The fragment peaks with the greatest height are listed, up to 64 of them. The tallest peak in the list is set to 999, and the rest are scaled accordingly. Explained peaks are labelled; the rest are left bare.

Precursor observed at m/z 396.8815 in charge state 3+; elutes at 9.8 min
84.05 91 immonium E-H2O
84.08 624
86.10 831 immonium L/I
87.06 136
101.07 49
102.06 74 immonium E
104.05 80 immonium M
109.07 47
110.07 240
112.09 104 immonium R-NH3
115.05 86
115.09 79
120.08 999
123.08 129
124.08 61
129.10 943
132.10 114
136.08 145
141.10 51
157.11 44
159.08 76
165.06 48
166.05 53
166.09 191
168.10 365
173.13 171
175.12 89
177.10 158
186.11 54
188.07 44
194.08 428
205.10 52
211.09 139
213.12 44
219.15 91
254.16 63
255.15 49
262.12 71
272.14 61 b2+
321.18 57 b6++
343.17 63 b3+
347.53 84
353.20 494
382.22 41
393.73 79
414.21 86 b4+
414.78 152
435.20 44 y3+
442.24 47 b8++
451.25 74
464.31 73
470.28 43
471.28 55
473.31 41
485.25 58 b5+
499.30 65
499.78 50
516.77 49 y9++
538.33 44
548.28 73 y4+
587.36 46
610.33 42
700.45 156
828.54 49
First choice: RDAAARIERM
How sure: 0.98
Formula: C47H85N19O15S
Precursor error: +2.8 ppm
Intensity explained: 19%
Protein: Anthranilate synthase component 1 (trpE, A0A0K2GCN8)
Termini: one end was not made by the enzyme
Residues the ladder does not order: R9-M10

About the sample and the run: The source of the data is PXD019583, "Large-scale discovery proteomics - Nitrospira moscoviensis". Species: Nitrospira moscoviensis. Sample conditions: strain: M-1; genome: NZ_CP011801.1; material: cells; medium: NOB mineral salts medium with nitrite; setting: membrane bioreactor, steady state; extract: membrane protein fraction (DDM solubilised). Protein digestion was performed with chymotrypsin. Analysis was carried out on Q Exactive.